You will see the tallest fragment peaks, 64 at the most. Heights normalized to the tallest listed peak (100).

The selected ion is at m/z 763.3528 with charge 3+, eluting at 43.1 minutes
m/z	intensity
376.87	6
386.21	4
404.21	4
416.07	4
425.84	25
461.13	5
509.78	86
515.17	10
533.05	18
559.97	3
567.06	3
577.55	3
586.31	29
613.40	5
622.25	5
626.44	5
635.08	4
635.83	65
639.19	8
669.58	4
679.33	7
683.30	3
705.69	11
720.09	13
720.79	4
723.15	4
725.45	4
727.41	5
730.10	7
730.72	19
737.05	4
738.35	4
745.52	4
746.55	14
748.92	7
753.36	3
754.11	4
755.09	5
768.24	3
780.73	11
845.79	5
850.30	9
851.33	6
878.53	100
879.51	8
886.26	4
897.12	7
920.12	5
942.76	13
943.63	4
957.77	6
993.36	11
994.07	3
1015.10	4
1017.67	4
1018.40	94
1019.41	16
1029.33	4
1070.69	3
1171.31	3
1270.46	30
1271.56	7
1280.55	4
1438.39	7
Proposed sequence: (ac)-METEPVSVQKVPAPPGS(ph)PC(cam)R
Confidence: firm
PTMs: acetylation on the N-terminus, phosphorylation on S17 and carbamidomethylation on C19
Formula: C94H155N26O34PS2
Theoretical neutral mass: 2287.0378 Da
Matched intensity: 73%
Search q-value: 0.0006
Organism: Mus musculus
Precursor neutral mass: 2287.037 Da
Stretches of unproven order: P5-K10, P12-A13, P15-R20
Explained peaks: b3 = 404.21, y7^2 or y12-H3PO4^3 = 425.84, y9^2 = 509.78, b4 = 533.05, b10^2 = 586.31, b11^2 = 635.83, y19^3 = 705.69, b13^2 = 720.09, p-H3PO4^3 = 730.72, b14^2 = 768.24, y14^2 or y15-H3PO4^2 = 780.73, y7 = 850.30, y7 iso1 = 851.33, y16^2 = 878.53, y17^2 = 942.76, y18^2 = 993.36, y9 = 1018.40, y9 iso1 = 1019.41, b10 = 1171.31, b11 = 1270.46, b11 iso1 = 1271.56

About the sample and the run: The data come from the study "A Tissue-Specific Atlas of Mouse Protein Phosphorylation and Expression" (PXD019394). The biological material was derived from Mus musculus. Recorded for this sample: run type: fraction series; material: testis; extract: phosphopeptides, SCX-IMAC enrichment; fraction: 3. Digestion: trypsin. Setup: LTQ Orbitrap, CID. Fragment m/z values are accurate only to about 0.5.